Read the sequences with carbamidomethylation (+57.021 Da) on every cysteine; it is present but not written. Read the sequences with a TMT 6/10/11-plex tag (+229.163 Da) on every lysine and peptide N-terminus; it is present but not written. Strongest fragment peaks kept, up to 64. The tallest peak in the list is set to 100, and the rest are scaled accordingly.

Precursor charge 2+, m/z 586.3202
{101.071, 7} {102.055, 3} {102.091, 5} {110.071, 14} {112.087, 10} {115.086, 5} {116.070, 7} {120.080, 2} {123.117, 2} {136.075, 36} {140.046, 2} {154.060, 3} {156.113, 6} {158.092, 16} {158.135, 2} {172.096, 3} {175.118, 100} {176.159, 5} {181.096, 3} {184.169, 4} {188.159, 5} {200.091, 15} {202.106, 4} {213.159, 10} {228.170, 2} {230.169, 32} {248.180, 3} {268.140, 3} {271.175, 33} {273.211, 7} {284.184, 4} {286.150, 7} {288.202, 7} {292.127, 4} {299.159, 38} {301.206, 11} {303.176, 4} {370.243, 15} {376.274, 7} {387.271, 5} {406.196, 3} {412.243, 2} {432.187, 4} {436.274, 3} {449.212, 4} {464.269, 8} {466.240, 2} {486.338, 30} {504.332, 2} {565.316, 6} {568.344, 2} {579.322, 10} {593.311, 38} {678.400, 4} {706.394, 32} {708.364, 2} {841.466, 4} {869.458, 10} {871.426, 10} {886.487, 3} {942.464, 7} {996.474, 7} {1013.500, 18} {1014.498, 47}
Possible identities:
1. AYELYQR (prob. 0.99)
Molecular formula: C51[13C]4H83N12[15N]O15 | Calculated mass: 1170.6236 Da | Error: +1.9 ppm | Share of listed intensity explained: 53% | Bond coverage: 6 of 6 | Observed mass: 1170.626 Da
Marked peaks: y1 (175.12); y2 (303.18); y3 (466.24); y4 (579.32); y5 (708.36); y6 (871.43); b1 (301.21); b2 (464.27); b3 (593.31); b4 (706.39); b5 (869.46); y1-NH3 (158.09); y2-NH3 (286.15); y3-NH3 (449.21); a1 (273.21); a2 (436.27); a3 (565.32); a4 (678.40); a5 (841.47); int YQ (292.13); int YEL (406.20); Q immonium (101.07); E immonium (102.06); R-NH3 immonium (112.09); Y immonium (136.08); tag ion (230.17)

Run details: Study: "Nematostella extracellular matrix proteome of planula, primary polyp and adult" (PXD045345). The sample originates from Nematostella vectensis. Sample details: material: decellularized mesoglea (extracellular matrix). The sample was digested using trypsin. The experiment used Q Exactive as its mass spectrometer.